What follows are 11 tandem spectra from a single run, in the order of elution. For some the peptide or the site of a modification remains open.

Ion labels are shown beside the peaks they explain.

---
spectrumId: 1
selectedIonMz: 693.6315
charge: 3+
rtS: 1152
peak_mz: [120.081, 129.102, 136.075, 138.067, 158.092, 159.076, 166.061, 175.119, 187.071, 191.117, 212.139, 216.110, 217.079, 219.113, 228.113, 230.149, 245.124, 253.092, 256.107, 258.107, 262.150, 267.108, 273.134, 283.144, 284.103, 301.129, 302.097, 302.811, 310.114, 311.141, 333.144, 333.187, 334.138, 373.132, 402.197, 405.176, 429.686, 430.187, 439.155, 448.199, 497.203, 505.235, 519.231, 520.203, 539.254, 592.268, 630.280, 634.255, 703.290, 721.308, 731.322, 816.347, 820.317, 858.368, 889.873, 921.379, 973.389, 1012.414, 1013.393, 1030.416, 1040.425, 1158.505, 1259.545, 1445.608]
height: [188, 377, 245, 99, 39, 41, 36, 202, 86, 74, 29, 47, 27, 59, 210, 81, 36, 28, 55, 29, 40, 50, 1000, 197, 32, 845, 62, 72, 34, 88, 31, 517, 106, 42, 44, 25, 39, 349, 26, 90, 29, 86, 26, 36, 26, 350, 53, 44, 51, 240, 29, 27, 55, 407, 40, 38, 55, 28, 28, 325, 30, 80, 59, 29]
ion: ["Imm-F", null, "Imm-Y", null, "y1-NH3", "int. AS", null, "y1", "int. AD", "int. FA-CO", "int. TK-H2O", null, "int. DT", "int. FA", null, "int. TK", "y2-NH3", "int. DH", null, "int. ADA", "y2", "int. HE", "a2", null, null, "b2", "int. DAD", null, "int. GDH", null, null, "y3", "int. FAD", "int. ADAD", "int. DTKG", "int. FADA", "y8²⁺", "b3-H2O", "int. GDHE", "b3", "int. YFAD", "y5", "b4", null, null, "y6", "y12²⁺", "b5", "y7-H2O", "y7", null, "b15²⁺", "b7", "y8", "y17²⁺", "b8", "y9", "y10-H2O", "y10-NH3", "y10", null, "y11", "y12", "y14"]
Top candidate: HYFADADTKGDHESGDASR 0.99
Calculated monoisotopic mass: 2077.8726 Da; Share of listed intensity explained: 83%

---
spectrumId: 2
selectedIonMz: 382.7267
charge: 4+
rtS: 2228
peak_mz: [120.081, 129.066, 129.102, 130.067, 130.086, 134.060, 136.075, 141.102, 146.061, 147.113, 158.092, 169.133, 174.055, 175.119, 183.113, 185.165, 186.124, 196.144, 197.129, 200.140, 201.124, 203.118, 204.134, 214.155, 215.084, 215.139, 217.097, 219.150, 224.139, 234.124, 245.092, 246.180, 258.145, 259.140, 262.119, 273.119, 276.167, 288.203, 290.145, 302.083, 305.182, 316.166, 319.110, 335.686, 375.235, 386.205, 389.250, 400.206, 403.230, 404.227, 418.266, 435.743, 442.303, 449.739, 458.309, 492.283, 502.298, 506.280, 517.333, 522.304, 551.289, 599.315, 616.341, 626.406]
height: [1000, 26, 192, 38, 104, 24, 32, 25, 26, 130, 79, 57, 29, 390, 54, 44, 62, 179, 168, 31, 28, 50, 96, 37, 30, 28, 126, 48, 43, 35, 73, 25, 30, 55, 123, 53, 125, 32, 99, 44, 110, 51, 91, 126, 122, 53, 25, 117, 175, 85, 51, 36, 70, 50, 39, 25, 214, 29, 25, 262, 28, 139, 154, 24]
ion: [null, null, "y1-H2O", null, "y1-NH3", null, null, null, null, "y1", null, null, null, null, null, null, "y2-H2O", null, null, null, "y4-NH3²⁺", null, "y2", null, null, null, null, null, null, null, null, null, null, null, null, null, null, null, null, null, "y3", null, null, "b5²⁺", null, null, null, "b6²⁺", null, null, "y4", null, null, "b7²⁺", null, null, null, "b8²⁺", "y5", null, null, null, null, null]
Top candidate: IRREDEVIVLTGK 0.90
Calculated monoisotopic mass: 1526.8780 Da; Share of listed intensity explained: 19%; Source protein: Large ribosomal subunit protein uL24 (rplX, B4F1J5); Organism: Proteus mirabilis

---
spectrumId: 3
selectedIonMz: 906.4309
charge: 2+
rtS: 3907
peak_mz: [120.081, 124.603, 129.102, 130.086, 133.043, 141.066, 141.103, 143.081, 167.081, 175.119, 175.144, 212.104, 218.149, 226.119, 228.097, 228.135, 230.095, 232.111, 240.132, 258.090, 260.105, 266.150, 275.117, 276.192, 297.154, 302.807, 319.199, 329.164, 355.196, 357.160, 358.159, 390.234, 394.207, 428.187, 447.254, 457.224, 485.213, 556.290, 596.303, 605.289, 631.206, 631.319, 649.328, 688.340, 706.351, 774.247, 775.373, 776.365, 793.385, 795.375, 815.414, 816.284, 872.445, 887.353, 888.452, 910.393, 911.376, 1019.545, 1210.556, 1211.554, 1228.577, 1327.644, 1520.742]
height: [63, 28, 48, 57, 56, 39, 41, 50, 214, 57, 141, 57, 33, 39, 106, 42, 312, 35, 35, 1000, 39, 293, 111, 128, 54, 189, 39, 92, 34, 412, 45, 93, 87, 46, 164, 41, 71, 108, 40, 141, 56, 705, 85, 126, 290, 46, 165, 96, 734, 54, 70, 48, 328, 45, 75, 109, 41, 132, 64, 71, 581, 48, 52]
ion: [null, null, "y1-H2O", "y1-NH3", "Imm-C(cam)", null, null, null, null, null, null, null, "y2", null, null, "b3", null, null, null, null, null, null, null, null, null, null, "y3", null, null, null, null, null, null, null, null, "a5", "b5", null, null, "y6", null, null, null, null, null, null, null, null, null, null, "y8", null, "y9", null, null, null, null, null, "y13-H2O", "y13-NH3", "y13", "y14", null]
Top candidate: AGVPC[+57.0215]VPGSDGPLGNDTAK 0.90
Calculated monoisotopic mass: 1810.8520 Da; Share of listed intensity explained: 19%; Source protein: Biotin carboxylase (accC, B4EX26); Organism: Proteus mirabilis

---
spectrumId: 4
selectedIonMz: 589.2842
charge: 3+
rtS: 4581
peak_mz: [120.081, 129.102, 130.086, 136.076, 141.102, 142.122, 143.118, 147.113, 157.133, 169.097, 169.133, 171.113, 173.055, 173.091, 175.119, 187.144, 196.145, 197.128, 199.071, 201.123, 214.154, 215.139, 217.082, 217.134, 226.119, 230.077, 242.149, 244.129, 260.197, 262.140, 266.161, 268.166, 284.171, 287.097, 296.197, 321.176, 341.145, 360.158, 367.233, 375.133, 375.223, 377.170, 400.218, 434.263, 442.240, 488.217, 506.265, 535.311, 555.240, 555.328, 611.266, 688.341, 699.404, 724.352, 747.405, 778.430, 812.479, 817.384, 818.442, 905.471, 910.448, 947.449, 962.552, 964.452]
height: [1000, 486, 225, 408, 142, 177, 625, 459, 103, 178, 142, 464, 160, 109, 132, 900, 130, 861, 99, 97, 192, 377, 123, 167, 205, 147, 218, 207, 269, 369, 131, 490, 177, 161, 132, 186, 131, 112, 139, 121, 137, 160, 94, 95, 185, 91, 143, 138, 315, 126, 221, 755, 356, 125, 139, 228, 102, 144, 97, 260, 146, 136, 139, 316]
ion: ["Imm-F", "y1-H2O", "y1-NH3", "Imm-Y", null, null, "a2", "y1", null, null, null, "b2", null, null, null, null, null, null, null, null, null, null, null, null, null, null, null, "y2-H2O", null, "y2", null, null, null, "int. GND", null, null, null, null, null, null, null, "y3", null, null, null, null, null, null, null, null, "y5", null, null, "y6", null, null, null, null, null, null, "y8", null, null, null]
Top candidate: VAVGNDYHSVLSFDDK 0.90
Calculated monoisotopic mass: 1764.8319 Da; Share of listed intensity explained: 32%; Source protein: Peptidase B (pepB, B4EZU1); Organism: Proteus mirabilis
Probably co-isolated: ITALGSVTISSK, charge 2, m/z 588.85; its peaks: b2 215.139, y3 321.176, y4 434.263, y5 535.311, y8 778.430, y10 962.552

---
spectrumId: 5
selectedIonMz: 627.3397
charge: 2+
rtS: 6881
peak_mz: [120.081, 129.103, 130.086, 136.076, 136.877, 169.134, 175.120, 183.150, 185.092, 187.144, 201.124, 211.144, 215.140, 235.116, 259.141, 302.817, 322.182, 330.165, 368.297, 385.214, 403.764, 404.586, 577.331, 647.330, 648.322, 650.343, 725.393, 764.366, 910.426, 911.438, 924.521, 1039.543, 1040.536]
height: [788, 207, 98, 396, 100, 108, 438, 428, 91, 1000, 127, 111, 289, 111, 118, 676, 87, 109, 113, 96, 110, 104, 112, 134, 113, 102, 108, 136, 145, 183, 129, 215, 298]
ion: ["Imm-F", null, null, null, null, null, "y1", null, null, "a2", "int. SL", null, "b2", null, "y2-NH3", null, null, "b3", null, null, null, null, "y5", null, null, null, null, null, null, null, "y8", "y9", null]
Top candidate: TIDFSLISTTR 0.90
Calculated monoisotopic mass: 1252.6663 Da; Share of listed intensity explained: 45%; Source protein: Ribonuclease R (rnr, B4F273); Organism: Proteus mirabilis

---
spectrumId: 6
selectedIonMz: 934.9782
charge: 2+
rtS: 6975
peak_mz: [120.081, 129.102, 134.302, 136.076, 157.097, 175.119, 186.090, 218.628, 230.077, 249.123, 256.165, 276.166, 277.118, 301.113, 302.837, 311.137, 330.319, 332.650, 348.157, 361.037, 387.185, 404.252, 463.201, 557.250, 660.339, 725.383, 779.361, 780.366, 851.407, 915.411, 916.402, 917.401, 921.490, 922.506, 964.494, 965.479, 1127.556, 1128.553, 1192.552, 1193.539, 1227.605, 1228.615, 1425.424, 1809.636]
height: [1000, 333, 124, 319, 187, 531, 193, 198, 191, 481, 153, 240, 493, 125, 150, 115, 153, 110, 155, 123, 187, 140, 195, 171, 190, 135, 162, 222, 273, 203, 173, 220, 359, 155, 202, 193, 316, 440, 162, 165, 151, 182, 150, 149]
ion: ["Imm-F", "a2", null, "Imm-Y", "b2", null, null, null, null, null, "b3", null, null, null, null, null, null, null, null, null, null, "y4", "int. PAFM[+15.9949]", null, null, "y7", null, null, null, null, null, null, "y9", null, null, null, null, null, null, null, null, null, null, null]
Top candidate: GVVETPAFM[+15.9949]PVGTYGTVK 0.90
Calculated monoisotopic mass: 1867.9390 Da; Share of listed intensity explained: 27%; Source protein: Queuine tRNA-ribosyltransferase (tgt, B4EU13); Organism: Proteus mirabilis

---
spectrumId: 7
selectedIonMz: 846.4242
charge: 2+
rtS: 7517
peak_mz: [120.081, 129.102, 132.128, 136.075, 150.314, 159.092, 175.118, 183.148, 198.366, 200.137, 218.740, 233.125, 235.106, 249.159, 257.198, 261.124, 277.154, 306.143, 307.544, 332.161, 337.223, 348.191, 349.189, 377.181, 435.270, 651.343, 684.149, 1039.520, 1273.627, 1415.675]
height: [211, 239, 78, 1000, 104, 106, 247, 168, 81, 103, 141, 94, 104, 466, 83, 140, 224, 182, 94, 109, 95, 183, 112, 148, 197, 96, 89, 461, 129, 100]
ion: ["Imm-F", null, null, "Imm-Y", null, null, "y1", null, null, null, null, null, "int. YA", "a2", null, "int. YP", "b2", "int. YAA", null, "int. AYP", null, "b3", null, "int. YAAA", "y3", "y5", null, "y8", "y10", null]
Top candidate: IYAAAYPYQTDFIR 0.99
Calculated monoisotopic mass: 1690.8355 Da; Share of listed intensity explained: 70%; Source protein: Acetolactate synthase (ilvB, B4EWB2); Organism: Proteus mirabilis

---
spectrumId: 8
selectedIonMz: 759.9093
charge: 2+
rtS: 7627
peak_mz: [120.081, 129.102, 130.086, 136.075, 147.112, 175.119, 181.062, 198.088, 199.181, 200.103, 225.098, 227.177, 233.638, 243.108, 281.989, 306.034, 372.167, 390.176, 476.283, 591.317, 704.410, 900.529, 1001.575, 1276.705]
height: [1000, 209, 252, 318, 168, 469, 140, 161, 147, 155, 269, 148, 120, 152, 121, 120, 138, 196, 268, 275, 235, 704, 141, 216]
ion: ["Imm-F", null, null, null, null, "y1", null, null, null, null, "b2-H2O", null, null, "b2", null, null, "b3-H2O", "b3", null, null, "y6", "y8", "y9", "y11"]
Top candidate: QNFQTPVIMLTAR 0.99
Calculated monoisotopic mass: 1517.8024 Da; Share of listed intensity explained: 57%; Source protein: Transcriptional regulatory protein CpxR (cpxR, B4F155); Organism: Proteus mirabilis

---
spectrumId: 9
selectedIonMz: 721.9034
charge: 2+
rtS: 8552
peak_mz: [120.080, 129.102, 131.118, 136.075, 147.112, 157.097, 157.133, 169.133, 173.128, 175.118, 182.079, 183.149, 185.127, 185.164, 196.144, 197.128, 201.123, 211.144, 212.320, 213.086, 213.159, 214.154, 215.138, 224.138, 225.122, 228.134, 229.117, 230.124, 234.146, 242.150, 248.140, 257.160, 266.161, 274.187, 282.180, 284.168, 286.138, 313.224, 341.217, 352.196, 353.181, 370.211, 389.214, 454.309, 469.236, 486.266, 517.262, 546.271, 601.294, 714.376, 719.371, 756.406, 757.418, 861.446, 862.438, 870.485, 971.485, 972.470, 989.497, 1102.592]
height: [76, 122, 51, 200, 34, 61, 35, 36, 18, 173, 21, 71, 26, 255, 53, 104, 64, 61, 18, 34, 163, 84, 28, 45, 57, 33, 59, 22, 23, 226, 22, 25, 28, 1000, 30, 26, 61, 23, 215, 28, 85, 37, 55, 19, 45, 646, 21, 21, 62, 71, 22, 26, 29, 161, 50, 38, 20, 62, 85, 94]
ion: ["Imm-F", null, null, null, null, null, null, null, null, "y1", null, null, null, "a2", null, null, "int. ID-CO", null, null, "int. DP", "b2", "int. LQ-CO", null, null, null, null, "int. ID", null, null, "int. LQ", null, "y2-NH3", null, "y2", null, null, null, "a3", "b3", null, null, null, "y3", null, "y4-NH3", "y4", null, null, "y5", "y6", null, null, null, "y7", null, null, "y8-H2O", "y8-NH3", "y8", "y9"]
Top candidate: VLQLQFIDPDVR 0.99
Calculated monoisotopic mass: 1441.7929 Da; Share of listed intensity explained: 69%; Source protein: UPF0227 protein PMI0874 (PMI0874, B4EVE8); Organism: Proteus mirabilis

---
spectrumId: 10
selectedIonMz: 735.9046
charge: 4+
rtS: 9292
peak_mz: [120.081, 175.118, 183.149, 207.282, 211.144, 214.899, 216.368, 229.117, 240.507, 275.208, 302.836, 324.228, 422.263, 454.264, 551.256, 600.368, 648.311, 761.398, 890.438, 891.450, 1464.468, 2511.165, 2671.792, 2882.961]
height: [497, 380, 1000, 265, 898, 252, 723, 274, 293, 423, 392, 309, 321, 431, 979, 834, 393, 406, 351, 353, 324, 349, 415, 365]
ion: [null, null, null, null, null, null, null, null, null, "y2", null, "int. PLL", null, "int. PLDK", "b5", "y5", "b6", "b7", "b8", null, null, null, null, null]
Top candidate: ALHDNPLELDLTPLLSQQTGIAPLDKK 0.60 or something unlisted 0.40

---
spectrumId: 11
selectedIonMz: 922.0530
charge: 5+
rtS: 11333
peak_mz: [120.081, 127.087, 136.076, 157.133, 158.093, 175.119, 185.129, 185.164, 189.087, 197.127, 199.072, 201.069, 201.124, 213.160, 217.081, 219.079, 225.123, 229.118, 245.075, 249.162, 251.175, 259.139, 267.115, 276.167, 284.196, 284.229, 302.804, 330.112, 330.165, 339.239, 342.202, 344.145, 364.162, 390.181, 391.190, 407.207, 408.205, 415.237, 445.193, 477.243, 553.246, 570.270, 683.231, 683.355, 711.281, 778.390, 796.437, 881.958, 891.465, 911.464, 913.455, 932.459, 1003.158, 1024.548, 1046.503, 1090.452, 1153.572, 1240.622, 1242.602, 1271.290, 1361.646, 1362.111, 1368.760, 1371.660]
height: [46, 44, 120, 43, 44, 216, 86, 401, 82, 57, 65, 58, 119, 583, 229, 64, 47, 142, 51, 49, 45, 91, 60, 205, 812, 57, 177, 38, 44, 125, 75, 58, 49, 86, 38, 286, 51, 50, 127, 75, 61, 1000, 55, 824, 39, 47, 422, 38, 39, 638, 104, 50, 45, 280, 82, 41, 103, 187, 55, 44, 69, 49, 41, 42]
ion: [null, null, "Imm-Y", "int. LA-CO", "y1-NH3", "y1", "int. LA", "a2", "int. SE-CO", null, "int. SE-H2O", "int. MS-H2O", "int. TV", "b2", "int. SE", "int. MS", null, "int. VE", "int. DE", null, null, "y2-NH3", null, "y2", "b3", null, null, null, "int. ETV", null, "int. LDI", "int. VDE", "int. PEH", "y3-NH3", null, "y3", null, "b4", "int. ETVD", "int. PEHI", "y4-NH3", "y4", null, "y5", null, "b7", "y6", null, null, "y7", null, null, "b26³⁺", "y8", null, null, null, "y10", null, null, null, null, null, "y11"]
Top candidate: VLAMPEHILHLLEEHGVEYSQHETVDEVMSELDILYMTR 0.90
Calculated monoisotopic mass: 4605.2230 Da; Share of listed intensity explained: 83%; Source protein: Aspartate carbamoyltransferase catalytic subunit (pyrB, B4F2M2); Organism: Proteus mirabilis

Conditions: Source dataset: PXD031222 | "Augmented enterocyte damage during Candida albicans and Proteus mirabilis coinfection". Species in the dataset: Candida albicans and Proteus mirabilis HI4320. Recorded for this sample: strain: HI4320; medium: KBM cell culture medium; treatment: none (unconditioned medium); time: 5 h. Proteins were proteolysed with trypsin. Spectra from Q Exactive HF.